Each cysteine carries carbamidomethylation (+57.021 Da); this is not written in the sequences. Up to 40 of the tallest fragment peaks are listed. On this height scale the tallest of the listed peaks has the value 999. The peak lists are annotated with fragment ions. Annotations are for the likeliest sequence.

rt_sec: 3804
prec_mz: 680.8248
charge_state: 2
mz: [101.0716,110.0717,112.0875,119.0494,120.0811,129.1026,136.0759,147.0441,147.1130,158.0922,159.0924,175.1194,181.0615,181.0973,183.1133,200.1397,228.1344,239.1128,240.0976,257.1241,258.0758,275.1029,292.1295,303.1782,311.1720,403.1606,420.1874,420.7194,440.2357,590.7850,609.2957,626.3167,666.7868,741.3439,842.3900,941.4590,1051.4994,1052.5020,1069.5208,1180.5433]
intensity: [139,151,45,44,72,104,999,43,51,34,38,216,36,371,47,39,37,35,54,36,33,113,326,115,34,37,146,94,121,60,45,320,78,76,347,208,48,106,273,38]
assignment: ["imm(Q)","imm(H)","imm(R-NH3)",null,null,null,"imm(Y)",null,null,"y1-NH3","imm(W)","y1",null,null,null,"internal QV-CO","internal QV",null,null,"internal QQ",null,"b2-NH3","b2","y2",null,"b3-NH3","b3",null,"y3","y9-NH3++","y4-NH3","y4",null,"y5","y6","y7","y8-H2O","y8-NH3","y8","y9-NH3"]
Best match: YQQVTDWHQR - firm, 99%
Modified residues: none | Chemical formula: C60H85N19O18 | Monoisotopic mass: 1359.6320 Da | Error: +2.2 ppm | Organism: Bordetella bronchiseptica | Neutral mass: 1359.635 Da | Stretches of unproven order: Y1-Q2

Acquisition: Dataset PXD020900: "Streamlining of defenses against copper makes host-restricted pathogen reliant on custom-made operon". The sample under study is from Bordetella bronchiseptica. Sample conditions: material: cells; medium: Stainer-Scholte medium. The peptides come from proteins digested with trypsin. Data acquired on Q Exactive.